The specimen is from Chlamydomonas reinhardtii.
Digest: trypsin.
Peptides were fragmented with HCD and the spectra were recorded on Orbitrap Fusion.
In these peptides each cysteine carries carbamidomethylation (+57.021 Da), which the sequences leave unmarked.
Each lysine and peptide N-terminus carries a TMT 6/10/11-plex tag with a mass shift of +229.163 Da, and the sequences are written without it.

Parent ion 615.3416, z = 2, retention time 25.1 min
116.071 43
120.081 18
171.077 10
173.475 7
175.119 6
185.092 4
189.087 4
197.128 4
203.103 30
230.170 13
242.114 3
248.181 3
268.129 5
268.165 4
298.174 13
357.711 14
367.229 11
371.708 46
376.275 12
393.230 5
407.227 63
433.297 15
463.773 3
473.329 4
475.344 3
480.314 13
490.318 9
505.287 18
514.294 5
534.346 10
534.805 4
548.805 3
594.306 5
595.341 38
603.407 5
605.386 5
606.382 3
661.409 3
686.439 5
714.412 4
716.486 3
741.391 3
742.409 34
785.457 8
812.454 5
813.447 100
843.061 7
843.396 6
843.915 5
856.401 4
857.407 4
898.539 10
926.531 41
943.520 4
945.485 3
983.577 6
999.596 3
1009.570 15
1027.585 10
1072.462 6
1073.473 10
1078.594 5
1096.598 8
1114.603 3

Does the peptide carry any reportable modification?
No modification to report.

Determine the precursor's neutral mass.
With 1.00728 as the proton mass, (m/z − 1.00728) × 2 = 1228.669 Da.

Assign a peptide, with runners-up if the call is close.
HIDFALTSP
Estimated confidence: 99%

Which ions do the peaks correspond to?
y1: 116.071
imm(F): 120.081
internal TS-H2O: 171.077
y2-H2O: 185.092
internal TS: 189.087
y2: 203.103
tag ion: 230.170
b1: 367.229
b4²⁺: 371.708
b5²⁺: 407.227
b6²⁺: 463.773
b2: 480.314
b7-H2O²⁺: 505.287
b7²⁺: 514.294
b8-H2O²⁺: 548.805
b3: 595.341
a4: 714.412
b4: 742.409
a5: 785.457
b5: 813.447
a6: 898.539
b6: 926.531
b7-H2O: 1009.570
b7: 1027.585
b8-H2O: 1096.598
b8: 1114.603

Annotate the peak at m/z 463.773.
At m/z 463.773: b6²⁺, corresponding to the first 6 residues (HIDFAL), charge 2+.

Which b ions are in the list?
b1, b2, b3, b4, b5, b6, b7 and b8.